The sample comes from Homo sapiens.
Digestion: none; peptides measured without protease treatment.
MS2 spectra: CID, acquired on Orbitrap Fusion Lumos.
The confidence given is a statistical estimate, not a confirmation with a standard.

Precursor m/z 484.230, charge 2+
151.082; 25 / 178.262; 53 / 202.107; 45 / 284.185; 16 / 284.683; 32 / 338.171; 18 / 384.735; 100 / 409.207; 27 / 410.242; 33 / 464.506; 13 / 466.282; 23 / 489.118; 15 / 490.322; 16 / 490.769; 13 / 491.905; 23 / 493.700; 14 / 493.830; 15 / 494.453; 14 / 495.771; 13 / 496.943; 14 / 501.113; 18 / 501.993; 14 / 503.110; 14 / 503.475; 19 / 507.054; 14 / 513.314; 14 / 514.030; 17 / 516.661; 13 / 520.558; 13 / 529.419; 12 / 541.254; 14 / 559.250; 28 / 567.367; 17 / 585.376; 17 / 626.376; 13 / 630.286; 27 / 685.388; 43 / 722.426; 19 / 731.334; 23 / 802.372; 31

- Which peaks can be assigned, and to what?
  802.37 = b8; 559.25 = b5; 630.29 = b6; 409.21 = y4; 731.33 = b7; 338.17 = y3

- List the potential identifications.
  GFPEQATAF
Conf.: 0.95

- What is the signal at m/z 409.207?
  m/z: 409.207 | Ion: y4 | Description: the last 4 residues (ATAF), charge 1+

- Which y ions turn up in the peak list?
  y3 and y4.

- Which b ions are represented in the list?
  b5, b6, b7 and b8.

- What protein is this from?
  Sterile alpha motif domain-containing protein 1 (SAMD1, Q6SPF0), residues 475 to 483.